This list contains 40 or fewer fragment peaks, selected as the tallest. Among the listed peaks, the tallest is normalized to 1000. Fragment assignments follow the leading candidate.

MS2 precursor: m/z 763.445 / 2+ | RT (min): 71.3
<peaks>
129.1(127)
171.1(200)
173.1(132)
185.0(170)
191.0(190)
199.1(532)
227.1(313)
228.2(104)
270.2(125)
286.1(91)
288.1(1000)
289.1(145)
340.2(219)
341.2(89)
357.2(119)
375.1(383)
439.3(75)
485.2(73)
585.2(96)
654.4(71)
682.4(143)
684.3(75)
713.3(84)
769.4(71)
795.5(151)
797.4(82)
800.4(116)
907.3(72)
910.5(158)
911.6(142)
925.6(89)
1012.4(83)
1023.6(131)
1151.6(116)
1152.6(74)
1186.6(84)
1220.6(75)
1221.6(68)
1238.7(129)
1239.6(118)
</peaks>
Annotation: {"y(2) +TA": 191.0, "y(3) +P": 288.1, "y(4) +S": 375.1, "y(11)": 1186.6, "b(2) +LL": 227.1, "b(3) +L": 340.2, "b(4) +V": 439.3, "b(6) +KD": 682.4, "b(7) +I": 795.5, "b(8) +D": 910.5, "b(9) +I": 1023.6, "b(10) +Q": 1151.6, "b(11) +S": 1238.7, "y(2)-H2O": 173.1, "y(3)-H2O": 270.2, "y(5)-H2O": 485.2, "y(7)-H2O": 713.3, "b(11)-H2O": 1220.6, "a(2)": 199.1, "a(6)": 654.4, "b(10)+i": 1152.6, "b(11)+i": 1239.6}
Possible sequences:
* LLLVKDIDIQSPTA 80%
* LLIVKDIDIQSPTA 20%
The I/L forms fit the peaks equally well.

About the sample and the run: The protease here was trypsin. Spectra were acquired by HCD fragmentation; the instrument was Orbitrap Fusion. The fragment scans are low resolution (about ±0.5 m/z).